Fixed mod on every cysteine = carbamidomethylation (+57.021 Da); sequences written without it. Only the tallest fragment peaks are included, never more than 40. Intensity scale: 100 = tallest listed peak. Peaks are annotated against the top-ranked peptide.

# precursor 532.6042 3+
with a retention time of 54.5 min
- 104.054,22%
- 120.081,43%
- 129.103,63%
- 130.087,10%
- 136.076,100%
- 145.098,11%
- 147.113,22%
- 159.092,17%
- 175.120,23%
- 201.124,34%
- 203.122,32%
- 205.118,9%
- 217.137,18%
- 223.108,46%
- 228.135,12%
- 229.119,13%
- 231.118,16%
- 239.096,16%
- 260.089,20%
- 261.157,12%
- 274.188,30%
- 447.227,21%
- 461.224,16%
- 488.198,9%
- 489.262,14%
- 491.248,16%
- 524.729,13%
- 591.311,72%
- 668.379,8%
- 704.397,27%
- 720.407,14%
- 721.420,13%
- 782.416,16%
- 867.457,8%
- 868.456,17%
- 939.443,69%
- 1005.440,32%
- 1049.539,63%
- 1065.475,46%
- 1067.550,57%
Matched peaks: y1 (175.120), y2 (274.188), y5 (591.311), y6 (704.397), y7 (867.457), b2 (229.119), b5 (488.198), y8-H2O^2+ (489.262), a2 (201.124), DSG internal (260.089), imm(Y) (136.076)
Sequences that fit: {"LDSGDIQYLSTEVR": 0.95}
Modifications: none | Chemical formula: C68H110N18O26 | Precursor error: +4.3 ppm | Matched intensity: 32% | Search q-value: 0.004 | Protein match: Nicotinate phosphoribosyltransferase (pncB, A0A0B7H075) | Location: 257-270 | Measured neutral mass: 1594.791 Da

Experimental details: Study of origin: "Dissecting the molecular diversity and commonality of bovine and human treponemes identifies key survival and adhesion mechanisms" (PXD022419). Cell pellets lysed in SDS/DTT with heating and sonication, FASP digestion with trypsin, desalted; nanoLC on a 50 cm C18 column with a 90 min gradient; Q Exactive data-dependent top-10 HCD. Recorded for this sample: material: cell pellet. enzyme=trypsin. Mass spectrometer: Q Exactive.